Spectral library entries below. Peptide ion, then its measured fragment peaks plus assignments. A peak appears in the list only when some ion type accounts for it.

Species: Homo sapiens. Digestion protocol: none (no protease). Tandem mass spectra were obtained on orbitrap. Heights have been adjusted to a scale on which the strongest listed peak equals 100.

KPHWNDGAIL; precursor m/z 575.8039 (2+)
110.071=23 = imm(H)
132.102=21 = y1
159.092=15 = imm(W)
209.129=4 = b2-17
226.155=14 = b2
245.186=12 = y2
287.099=3 = NDG internal
345.203=5 = b3-18
358.136=5 = NDGA internal
363.213=4 = b3
389.686=4 = b6^2
409.683=6 = b7-17^2
438.187=3 = HWN internal
445.201=3 = b8-17^2
453.714=7 = b8^2
549.294=4 = b4
553.218=12 = HWND internal
650.268=6 = PHWND internal
707.288=3 = PHWNDG internal
817.375=10 = b7-18
835.383=36 = b7
878.428=20 = a8
888.410=13 = b8-18
906.421=100 = b8
991.504=4 = a9
1019.507=3 = b9
Reliability: almost certain, 99%

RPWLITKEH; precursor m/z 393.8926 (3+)
110.071=95 = imm(H)
156.077=100 = y1
159.092=20 = imm(W)
211.618=18 = b3-18^2
237.134=8 = b2-17
254.161=43 = b2
267.109=40 = y2-18
285.119=30 = y2
359.193=11 = TKE internal
412.245=12 = a3
413.214=13 = y3
422.231=14 = b3-18
440.240=98 = b3
454.757=8 = y7-18^2
472.276=9 = ITKE internal
514.262=50 = y4
525.329=87 = a4
553.324=92 = b4
627.345=11 = y5
Reliability: almost certain, 99%

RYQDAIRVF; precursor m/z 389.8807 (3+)
120.081=62 = imm(F)
136.076=61 = imm(Y)
166.086=17 = y1
265.155=6 = y2
270.193=11 = IR internal
292.177=20 = a2
303.145=5 = b2-17
320.172=65 = b2
369.261=4 = IRV internal
404.229=15 = y3-17
421.256=65 = y3
431.204=3 = b3-17
448.230=35 = b3
452.244=3 = b7^2
456.257=3 = DAIR internal
534.340=100 = y4
546.230=40 = b4-17
563.257=89 = b4
605.376=36 = y5
616.284=6 = b5-18
617.269=5 = b5-17
634.293=13 = b5
702.394=3 = y6-18
720.404=24 = y6
Reliability: almost certain, 99%

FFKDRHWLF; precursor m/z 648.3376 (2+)
110.071=14 = imm(H)
112.087=2 = imm(R-17)
120.081=100 = imm(F)
159.092=35 = imm(W)
166.086=6 = y1
267.150=20 = a2
272.136=1 = DR internal
272.176=7 = WL-28 internal
276.171=2 = FK internal
279.171=4 = y2
295.144=2 = b2
300.171=2 = WL internal
324.146=4 = HW internal
400.230=3 = KDR internal
537.289=2 = KDRH internal
547.299=2 = FKDR internal
595.275=2 = DRHW internal
602.310=2 = y4
694.370=13 = b5
741.381=2 = y5-17
758.409=11 = y5
803.432=20 = a6
814.399=3 = b6-17
831.426=20 = b6
873.437=16 = y6
983.523=10 = y7-18
984.506=5 = y7-17
989.509=59 = a7
1001.532=48 = y7
1017.506=13 = b7
1102.594=21 = a8
1130.587=6 = b8
1148.600=14 = y8
Reliability: almost certain, 99%

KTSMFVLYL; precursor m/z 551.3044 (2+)
120.081=36 = imm(F)
132.102=21 = y1
136.076=100 = imm(Y)
219.080=2 = SM internal
219.150=2 = FV-28 internal
247.144=3 = FV internal
277.155=1 = y2-18
295.165=13 = y2
302.117=2 = TSM-18 internal
320.127=2 = TSM internal
366.148=7 = SMF internal
378.185=2 = MFV internal
448.223=2 = b4
465.217=4 = SMFV internal
467.196=2 = TSMF internal
567.296=2 = a5
577.280=2 = b5-18
595.290=11 = b5
654.391=2 = y5
666.364=7 = a6
676.350=3 = b6-18
694.359=16 = b6
779.450=4 = a7
789.432=2 = b7-18
807.444=7 = b7
872.460=6 = y7
Reliability: almost certain, 99%

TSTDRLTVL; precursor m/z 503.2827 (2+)
112.087=7 = imm(R-17)
132.102=100 = y1
161.092=39 = a2
189.087=18 = b2
231.170=8 = y2
561.263=31 = b5
601.403=13 = y5
674.347=16 = b6
716.431=13 = y6
747.399=40 = a7
757.385=37 = b7-18
775.394=52 = b7
817.478=82 = y7
846.470=41 = a8
874.464=16 = b8
904.512=41 = y8
Reliability: almost certain, 99%